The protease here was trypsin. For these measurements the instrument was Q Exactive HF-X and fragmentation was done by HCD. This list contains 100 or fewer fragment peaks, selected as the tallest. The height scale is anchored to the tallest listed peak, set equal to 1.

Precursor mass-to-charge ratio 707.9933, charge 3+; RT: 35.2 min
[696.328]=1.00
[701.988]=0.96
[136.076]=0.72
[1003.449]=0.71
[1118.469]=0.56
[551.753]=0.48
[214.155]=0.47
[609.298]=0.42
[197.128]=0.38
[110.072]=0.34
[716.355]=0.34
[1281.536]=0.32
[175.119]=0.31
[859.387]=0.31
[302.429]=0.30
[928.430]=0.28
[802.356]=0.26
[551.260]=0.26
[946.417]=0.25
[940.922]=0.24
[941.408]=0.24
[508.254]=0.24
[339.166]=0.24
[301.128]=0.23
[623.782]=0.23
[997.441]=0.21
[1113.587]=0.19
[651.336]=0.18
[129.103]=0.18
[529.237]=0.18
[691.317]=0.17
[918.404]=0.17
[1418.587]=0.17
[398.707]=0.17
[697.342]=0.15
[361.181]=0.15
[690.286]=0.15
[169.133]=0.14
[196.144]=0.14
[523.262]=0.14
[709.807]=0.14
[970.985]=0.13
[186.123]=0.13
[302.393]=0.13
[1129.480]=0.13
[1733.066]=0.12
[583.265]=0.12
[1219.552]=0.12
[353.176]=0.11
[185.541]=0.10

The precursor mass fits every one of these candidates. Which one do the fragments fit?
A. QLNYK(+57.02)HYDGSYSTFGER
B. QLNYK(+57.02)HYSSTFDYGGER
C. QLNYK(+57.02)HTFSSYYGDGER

Chosen: A (QLNYK(+57.02)HYDGSYSTFGER).

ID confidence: 85%
Fragment annotation:
110.072: immonium H
136.076: immonium Y
175.119: y1
214.155: a2
301.128: internal HY
339.166: b3-NH3
361.181: y3
508.254: y4
551.260: b8-H2O++
551.753: b8-NH3++
609.298: y5
623.782: b10-NH3++
696.328: y6
701.988: prec-H2O+++
709.807: y12++
802.356: y13++
859.387: y7
928.430: y8-H2O
940.922: y15++
946.417: y8
997.441: y16++
1003.449: y9
1118.469: y10
1281.536: y11
1418.587: y12